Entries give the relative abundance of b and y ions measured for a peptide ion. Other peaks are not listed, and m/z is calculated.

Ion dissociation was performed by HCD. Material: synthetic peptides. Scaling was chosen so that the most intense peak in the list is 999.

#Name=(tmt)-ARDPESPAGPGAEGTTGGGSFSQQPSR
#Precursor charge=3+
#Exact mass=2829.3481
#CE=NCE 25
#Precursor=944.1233
m/z        I(rel)     Annotation
--------------------------------
175.119    40         y1
286.671    210        b3²⁺
359.204    300        y3
399.719    310        b5²⁺
443.235    130        b6²⁺
487.262    90         y4
527.280    90         b8²⁺
555.791    190        b9²⁺
572.335    609        b3
604.317    50         b10²⁺
604.786    60         y12²⁺
615.321    50         y5
632.828    130        b11²⁺
668.346    340        b12²⁺
702.353    110        y6
732.868    819        b13²⁺
748.342    40         y15²⁺
761.378    210        b14²⁺
798.431    100        b5
811.902    480        b15²⁺
849.421    70         y7
860.898    310        y18²⁺
862.426    430        b16²⁺
885.463    120        b6
889.409    290        y19²⁺
890.937    330        b17²⁺
919.448    130        b18²⁺
936.453    60         y8
947.958    100        b19²⁺
973.454    300        y21²⁺
991.474    140        b20²⁺
993.475    100        y9
1016.970   110        y22²⁺
1050.496   180        y10
1053.553   160        b8
1065.009   110        b21²⁺
1107.518   390        y11
1108.525   160        b22²⁺
1110.574   180        b9
1130.017   999        y24²⁺
1172.554   110        b23²⁺
1208.565   250        y12
1236.583   350        b24²⁺
1265.581   70         y26²⁺
1309.613   60         y13
1328.625   50         b26²⁺
1335.685   50         b12
1366.635   310        y14
1495.677   80         y15
1720.789   50         y18
//

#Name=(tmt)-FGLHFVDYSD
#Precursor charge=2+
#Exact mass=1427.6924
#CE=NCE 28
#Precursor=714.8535
m/z        I(rel)     Annotation
--------------------------------
221.077    40         y2
384.140    40         y3
416.239    340        b5²⁺
465.774    210        b6²⁺
499.167    20         y4
523.287    999        b7²⁺
547.344    80         b3
598.235    20         y5
604.819    230        b8²⁺
648.335    170        b9²⁺
684.403    160        b4
745.304    20         y6
831.471    90         b5
882.363    10         y7
930.540    60         b6
1045.567   40         b7
//

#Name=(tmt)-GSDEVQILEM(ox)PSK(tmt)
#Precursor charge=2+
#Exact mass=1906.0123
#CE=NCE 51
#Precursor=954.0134
m/z        I(rel)     Annotation
--------------------------------
287.192    120        b1
374.224    110        b2
376.276    160        y1
463.308    50         y2
489.251    999        b3
560.361    90         y3
618.293    639        b4
717.362    190        b5
845.420    200        b6
958.504    20         b7
//

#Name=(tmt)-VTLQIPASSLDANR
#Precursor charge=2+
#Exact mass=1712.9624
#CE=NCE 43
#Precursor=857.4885
m/z        I(rel)     Annotation
--------------------------------
175.119    480        y1
289.162    70         y2
329.239    619        b1
360.199    999        y3
430.286    599        b2
475.226    60         y4
543.370    360        b3
588.310    30         y5
671.429    599        b4
675.342    30         y6
762.374    30         y7
784.513    150        b5
833.411    20         y8
930.464    220        y9
1043.548   50         y10
1171.607   30         y11
1284.691   30         y12
1385.738   50         y13
//

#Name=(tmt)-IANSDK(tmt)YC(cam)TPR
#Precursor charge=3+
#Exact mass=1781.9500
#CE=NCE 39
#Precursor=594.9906
m/z        I(rel)     Annotation
--------------------------------
175.119    739        y1
272.172    689        y2
343.254    839        b1
373.219    180        y3
414.291    589        b2
527.289    390        y6²⁺
528.334    400        b3
533.250    190        y4
544.329    719        b6²⁺
584.803    40         y7²⁺
615.366    150        b4
625.861    160        b7²⁺
628.319    60         y8²⁺
685.340    80         y9²⁺
696.313    230        y5
705.876    80         b8²⁺
720.859    150        y10²⁺
730.393    999        b5
756.400    60         b9²⁺
1053.571   60         y6
1168.598   40         y7
1255.630   40         y8
1440.710   60         y10
//